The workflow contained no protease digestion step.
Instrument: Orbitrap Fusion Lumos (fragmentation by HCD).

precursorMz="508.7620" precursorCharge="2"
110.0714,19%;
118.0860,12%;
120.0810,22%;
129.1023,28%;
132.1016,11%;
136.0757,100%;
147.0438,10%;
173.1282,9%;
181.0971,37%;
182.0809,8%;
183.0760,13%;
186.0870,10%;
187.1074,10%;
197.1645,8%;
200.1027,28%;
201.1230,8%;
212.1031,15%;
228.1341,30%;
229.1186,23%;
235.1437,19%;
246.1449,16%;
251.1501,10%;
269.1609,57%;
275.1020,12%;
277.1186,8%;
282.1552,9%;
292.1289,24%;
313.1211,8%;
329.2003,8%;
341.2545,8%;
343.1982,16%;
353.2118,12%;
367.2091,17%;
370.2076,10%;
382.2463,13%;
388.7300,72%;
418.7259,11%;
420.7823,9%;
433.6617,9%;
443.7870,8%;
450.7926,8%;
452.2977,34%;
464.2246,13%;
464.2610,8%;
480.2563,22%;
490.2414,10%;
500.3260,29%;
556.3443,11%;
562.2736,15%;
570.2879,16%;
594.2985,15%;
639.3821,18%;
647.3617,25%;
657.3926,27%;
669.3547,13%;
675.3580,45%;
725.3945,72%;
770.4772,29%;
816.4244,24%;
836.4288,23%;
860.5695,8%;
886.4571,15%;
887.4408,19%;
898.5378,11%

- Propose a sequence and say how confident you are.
  #1 YQGNTALHL (0.99)

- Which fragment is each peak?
  132.1016 [y1], 269.1609 [y2], 382.2463 [y3], 725.3945 [y7], 292.1289 [b2], 251.1501 [y2-H2O], 836.4288 [y8-NH3], 275.1020 [b2-NH3], 110.0714 [immonium H], 136.0757 [immonium Y]

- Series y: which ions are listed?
  y1, y2, y3 and y7.

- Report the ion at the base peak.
  Peak at m/z 136.0757, assigned immonium Y: the immonium ion of tyrosine.